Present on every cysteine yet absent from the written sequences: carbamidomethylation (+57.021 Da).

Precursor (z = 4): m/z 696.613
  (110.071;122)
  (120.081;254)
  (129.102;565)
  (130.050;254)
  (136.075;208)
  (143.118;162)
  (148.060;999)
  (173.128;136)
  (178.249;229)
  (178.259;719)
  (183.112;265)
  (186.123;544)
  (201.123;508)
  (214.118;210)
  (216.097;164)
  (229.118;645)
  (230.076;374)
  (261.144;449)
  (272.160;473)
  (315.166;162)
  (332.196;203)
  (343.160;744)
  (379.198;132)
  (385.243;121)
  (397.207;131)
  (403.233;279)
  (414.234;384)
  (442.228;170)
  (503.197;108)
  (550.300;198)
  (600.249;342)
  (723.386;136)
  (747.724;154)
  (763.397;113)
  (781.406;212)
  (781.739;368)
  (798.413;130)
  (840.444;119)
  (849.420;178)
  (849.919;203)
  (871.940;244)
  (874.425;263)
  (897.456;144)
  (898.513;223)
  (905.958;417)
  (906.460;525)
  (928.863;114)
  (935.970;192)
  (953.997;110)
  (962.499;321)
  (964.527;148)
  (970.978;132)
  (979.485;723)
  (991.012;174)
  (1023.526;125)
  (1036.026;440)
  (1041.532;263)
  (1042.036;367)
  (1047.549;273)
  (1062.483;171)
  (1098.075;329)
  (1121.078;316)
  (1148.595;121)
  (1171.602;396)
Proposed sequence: LDNVTGLLSQSDSKSSKLTKDFSALE
Confidence in the match: 0.90
Elemental formula: C119H199N31O45 | Calculated mass: 2782.4236 Da | Explained intensity: 46% | Protein: Myosin-9 (MYH9, P35579) | Position in protein: 1282-1307 | Order not shown by the fragments: L1-D2, G6-L7, S11-K17, L18-A24
Peak assignments:
| m/z | ion |
|---|---|
| 148.06 | y1 |
| 261.14 | y2 |
| 1023.53 | y9 |
| 871.94 | y16²⁺ |
| 935.97 | y17²⁺ |
| 979.49 | y18²⁺ |
| 1036.03 | y19²⁺ |
| 1121.08 | y21²⁺ |
| 747.72 | y21³⁺ |
| 1171.60 | y22²⁺ |
| 781.41 | y22³⁺ |
| 229.12 | b2 |
| 343.16 | b3 |
| 442.23 | b4 |
| 130.05 | y1-H2O |
| 970.98 | y18-NH3²⁺ |
| 201.12 | a2 |
| 315.17 | a3 |
| 414.23 | a4 |
| 272.16 | TGL internal |
| 385.24 | TGLL internal |
| 120.08 | imm F |
| 781.74 | y22³⁺ isotope |

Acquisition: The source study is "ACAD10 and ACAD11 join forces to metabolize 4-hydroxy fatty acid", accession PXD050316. organism=Homo sapiens. Sample conditions: material: cell lysate affinity pull-down; extract: anti-HA pull-down. Protein digestion was performed with Glu-C. These are HCD spectra acquired on Orbitrap Fusion Lumos.